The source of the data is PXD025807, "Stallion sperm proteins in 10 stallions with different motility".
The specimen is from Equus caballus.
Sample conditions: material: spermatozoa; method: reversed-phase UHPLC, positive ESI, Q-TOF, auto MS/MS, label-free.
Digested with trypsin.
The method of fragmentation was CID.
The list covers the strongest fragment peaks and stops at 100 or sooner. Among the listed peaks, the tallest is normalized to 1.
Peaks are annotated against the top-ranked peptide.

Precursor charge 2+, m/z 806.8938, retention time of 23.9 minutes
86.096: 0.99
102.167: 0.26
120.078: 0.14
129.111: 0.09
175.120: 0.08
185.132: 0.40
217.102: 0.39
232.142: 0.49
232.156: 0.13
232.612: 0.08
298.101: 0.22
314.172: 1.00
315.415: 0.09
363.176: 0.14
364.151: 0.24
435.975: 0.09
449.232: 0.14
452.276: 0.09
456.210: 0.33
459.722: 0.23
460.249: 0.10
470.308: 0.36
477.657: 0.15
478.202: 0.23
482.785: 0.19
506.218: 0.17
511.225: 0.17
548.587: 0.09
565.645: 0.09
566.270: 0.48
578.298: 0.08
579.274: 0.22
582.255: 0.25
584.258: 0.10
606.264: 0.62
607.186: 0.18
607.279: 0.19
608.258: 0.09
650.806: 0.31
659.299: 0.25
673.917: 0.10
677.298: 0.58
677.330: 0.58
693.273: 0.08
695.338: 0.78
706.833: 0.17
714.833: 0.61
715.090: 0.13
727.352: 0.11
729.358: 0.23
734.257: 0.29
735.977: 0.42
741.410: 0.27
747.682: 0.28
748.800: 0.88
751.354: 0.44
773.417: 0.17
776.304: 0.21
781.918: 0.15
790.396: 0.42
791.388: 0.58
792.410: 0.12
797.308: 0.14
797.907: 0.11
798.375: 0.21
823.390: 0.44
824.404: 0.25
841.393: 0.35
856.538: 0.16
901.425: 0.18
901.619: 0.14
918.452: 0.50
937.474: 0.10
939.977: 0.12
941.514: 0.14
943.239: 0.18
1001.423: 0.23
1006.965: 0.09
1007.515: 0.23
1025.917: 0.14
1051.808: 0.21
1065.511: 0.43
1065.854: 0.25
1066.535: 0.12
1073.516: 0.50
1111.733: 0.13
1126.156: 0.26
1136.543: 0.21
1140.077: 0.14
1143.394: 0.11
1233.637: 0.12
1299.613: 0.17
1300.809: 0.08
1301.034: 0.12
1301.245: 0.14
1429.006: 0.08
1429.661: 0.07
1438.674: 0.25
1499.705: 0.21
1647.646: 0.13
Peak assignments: 175.120 is y1; 232.142 is y2; 363.176 is y3; 478.202 is y4; 606.264 is y5; 677.298 is y6; 790.396 is y7; 918.452 is y8; 459.722 is y8 2+; 1065.511 is y9; 1136.543 is y10; 1299.613 is y11; 714.833 is y12 2+; 1499.705 is y13; 314.172 is b3; 695.338 is b6; 823.390 is b7; 1007.515 is b9; 1438.674 is b13; 659.299 is y6-H2O; 901.425 is y8-NH3; 677.330 is b6-H2O; 798.375 is parent-NH3 2+; 364.151 is int AEY; 86.096 is L/I immonium; 120.078 is F immonium
Peptide matches:
* IAEYAFQLAQDMGR 0.99
Modified residues: none
Theoretical neutral mass: 1611.7715 Da
Bonds covered: 13 of 13
Protein: Isopropylmalate dehydrogenase-like domain-containing protein (LOC102148971, A0A9L0TBQ5)
Residues: 196-209
Measured neutral mass: 1611.773 Da